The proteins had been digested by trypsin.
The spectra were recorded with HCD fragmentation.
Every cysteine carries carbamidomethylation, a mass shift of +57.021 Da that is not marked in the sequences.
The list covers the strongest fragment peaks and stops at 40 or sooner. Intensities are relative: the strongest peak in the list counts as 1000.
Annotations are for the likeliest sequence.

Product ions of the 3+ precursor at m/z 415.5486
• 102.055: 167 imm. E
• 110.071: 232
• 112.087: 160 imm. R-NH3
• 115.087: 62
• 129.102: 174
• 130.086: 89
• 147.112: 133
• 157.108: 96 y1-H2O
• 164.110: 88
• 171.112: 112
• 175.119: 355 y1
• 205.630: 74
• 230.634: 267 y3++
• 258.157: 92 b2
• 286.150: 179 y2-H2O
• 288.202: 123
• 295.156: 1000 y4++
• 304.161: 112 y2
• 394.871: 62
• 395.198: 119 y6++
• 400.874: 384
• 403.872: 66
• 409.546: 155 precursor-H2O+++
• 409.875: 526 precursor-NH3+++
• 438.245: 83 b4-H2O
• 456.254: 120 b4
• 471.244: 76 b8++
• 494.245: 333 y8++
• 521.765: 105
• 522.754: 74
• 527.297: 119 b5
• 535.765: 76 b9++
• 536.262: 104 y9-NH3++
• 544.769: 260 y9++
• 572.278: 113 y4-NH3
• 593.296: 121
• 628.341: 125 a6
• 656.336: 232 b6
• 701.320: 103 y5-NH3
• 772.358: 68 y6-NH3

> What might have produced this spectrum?
RTPTAEERER
Conf.: near certain
Runners-up: -

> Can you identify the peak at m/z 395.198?
The m/z 395.198 peak is y6++, meaning the last 6 residues (AEERER), charge 2+.

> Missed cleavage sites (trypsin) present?
Cleavage was missed after R1 and R8, for a total of 2.

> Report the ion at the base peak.
The identity of the m/z 295.156 peak is y4++: the last 4 residues (ERER), charge 2+.